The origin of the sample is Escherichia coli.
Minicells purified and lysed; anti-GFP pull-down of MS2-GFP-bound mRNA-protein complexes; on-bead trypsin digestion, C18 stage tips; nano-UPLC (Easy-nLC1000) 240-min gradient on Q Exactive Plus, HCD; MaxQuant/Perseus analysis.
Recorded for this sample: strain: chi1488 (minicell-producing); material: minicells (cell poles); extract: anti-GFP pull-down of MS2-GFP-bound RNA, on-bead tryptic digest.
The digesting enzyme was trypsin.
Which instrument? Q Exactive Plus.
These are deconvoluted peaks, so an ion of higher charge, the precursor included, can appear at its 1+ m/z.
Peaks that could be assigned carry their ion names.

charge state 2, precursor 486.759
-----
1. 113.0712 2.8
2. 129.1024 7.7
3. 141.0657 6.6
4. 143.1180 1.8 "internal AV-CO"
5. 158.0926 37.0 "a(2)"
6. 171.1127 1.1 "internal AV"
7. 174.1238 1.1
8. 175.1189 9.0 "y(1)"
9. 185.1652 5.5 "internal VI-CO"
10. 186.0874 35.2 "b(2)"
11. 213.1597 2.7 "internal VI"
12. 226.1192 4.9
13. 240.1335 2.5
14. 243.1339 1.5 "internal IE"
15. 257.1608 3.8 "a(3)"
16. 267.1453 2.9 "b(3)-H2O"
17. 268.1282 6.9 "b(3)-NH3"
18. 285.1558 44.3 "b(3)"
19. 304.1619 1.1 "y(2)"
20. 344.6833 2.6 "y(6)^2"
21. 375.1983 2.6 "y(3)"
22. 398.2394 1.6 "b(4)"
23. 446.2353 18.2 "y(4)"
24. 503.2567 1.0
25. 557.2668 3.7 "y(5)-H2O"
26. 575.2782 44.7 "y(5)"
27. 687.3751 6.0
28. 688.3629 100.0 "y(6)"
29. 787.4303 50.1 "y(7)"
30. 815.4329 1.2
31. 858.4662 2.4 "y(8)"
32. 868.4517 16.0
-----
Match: NAVIEAAER
Estimated confidence: firm
PTMs: none
Monoisotopic mass: 971.5036 Da
Intensity explained: 88%
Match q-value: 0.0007
From protein: Glutamate-1-semialdehyde 2,1-aminomutase (hemL, Q8X4V5)
Taxon: Escherichia coli
Precursor neutral mass: 971.503 Da
Order not shown by the fragments: none